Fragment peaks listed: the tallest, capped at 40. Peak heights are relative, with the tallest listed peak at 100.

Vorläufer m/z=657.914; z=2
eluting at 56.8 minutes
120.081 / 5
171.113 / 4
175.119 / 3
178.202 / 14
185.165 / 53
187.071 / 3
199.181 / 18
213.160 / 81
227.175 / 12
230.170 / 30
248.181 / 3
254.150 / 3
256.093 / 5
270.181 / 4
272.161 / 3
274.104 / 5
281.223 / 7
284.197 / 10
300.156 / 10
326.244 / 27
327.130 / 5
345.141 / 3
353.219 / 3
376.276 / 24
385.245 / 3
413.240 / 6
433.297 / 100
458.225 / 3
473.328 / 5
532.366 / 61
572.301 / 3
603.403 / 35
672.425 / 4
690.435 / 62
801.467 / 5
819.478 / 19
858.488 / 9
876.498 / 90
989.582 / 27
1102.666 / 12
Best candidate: LVLLGESAVGK[TMT6plex] (very strong)
Mods: a TMT 6/10/11-plex tag on K11 | Chemical formula: C57[13C]4H108N13[15N]O17 | Share of listed intensity explained: 92% | Backbone bonds with an ion: 9 of 10 | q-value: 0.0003 | Stretches of unproven order: L1-V2
What each peak is: 171.113 (LG internal); 185.165 (a2); 187.071 (GE internal); 199.181 (LL-CO internal); 213.160 (b2); 227.175 (LL internal); 230.170 (cleaved tag); 256.093 (GES-H2O internal); 274.104 (GES internal); 284.197 (LLG internal); 300.156 (LGE internal); 326.244 (b3); 345.141 (GESA internal); 376.276 (y1); 413.240 (LLGE internal); 433.297 (y2); 532.366 (y3); 603.403 (y4); 672.425 (y5-H2O); 690.435 (y5); 801.467 (y6-H2O); 819.478 (y6); 858.488 (y7-H2O); 876.498 (y7); 989.582 (y8); 1102.666 (y9)

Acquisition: The sample originates from Mus musculus. Recorded for this sample: run type: fraction series; material: liver; genotype: Hlcs floxed; time: 24 h fasted; tmt mix: eGFP-injected control and iCre-injected Hlcs liver knockout; fraction: 5. The protease here was trypsin. Fragmentation by HCD; spectra measured on Orbitrap Fusion Lumos.